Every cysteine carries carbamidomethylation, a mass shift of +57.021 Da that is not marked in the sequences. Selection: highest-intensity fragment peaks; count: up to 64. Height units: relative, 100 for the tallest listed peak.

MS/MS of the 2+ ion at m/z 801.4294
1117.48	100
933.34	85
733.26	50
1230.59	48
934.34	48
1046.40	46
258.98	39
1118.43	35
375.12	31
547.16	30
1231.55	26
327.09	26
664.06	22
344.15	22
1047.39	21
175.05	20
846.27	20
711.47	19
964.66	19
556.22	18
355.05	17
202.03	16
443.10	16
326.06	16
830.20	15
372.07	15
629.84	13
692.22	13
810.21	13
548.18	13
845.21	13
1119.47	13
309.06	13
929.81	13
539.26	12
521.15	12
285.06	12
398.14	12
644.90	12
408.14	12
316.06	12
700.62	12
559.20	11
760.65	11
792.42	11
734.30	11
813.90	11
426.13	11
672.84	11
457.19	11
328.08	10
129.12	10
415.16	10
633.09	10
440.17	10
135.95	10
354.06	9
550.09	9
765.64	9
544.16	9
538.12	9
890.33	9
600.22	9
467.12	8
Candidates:
#1 SNGLIAISLGEGDSLR (confidence 0.99)
PTMs: none; Elemental formula: C67H116N20O25; Theoretical neutral mass: 1600.8420 Da; Mass error: +1.4 ppm; Cleavages seen: 11 of 15; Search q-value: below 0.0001; Protein: DNA gyrase subunit A (gyrA, Q10X34); Protein's organism: Trichodesmium erythraeum; Order taken from the database: S1-N2, G10-E11, G12-D13, S14-L15
Ion assignments:
y1: 175.05
y3: 375.12
y5: 547.16
y7: 733.26
y8: 846.27
y9: 933.34
y10: 1046.40
y11: 1117.48
y11²⁺: 559.20
y12: 1230.59
b2: 202.03
b3: 258.98
b4: 372.07
b6: 556.22
b4-H2O: 354.06
b4-NH3: 355.05
b5-H2O: 467.12
b6-H2O: 538.12
b6-NH3: 539.26
a4: 344.15
a5: 457.19
precursor-H2O²⁺: 792.42
y5 isotope: 548.18
y7 isotope: 734.30
y9 isotope: 934.34
y10 isotope: 1047.39
y11 isotope: 1118.43
y12 isotope: 1231.55

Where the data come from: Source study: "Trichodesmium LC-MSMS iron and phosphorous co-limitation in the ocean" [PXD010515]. Sample origin: Trichodesmium erythraeum IMS101. Sample details: strain: IMS101. Digest: trypsin. The mass spectrometer used for acquisition was Orbitrap Fusion. Fragment masses are of low resolution, good to about 0.5 m/z.